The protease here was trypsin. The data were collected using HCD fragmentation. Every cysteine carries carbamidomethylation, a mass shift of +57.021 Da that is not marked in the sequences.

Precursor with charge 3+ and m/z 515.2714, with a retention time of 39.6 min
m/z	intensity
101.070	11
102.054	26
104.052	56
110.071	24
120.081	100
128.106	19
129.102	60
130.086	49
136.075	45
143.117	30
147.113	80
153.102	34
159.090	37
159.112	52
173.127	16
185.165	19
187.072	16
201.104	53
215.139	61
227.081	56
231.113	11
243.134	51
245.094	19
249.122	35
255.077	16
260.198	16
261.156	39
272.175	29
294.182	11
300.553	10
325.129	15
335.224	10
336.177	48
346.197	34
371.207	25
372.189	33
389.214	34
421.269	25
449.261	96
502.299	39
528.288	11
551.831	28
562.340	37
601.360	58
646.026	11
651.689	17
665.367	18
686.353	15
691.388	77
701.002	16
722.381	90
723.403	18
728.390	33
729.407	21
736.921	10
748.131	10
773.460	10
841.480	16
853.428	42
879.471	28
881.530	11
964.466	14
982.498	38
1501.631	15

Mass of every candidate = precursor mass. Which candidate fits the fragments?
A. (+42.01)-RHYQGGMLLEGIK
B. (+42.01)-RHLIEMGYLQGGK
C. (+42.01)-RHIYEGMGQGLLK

Best fit: B

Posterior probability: 99%
Fragment ions:
y1	147.113
y3	261.156
y4	389.214
y5	502.299
y6	665.367
y7	722.381
y8	853.428
b2	336.177
b3	449.261
b4	562.340
b5	691.388
b5++	346.197
y1-H2O	129.102
y1-NH3	130.086
y4-NH3	372.189
a3	421.269
internal IE-CO	215.139
internal IE	243.134
immonium Q	101.070
immonium E	102.054
immonium M	104.052
immonium H	110.071
immonium Y	136.075